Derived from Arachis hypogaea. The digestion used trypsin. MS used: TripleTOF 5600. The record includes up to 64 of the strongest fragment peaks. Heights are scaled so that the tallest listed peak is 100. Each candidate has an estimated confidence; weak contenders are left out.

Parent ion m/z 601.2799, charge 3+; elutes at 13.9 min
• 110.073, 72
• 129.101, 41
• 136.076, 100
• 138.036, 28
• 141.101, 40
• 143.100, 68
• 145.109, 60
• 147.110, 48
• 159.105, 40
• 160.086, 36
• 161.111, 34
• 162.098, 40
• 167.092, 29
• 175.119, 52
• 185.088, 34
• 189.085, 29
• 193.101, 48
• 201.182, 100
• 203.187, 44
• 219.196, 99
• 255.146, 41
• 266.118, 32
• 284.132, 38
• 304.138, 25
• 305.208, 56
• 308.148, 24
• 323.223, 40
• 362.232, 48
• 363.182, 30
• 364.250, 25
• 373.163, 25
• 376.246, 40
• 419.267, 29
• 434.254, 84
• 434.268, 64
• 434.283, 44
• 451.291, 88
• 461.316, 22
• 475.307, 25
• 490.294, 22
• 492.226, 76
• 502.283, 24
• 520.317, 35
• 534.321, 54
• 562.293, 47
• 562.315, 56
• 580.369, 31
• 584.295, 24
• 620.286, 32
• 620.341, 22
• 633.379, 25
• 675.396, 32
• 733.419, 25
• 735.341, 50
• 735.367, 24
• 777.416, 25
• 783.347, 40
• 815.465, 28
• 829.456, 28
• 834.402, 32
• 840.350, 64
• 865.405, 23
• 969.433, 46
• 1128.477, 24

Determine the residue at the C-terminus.
Residue: arginine (R).

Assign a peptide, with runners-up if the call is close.
(+304.21)-EQLGTEGYQEMGR
How sure: very strong, 99%

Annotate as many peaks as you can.
175.119 = y1 | 363.182 = y3 | 492.226 = y4 | 620.286 = y5 | 783.347 = y6 | 434.254 = b1 | 562.315 = b2 | 675.396 = b3 | 815.465 = b5-H2O | 534.321 = a2 | 136.076 = imm(Y)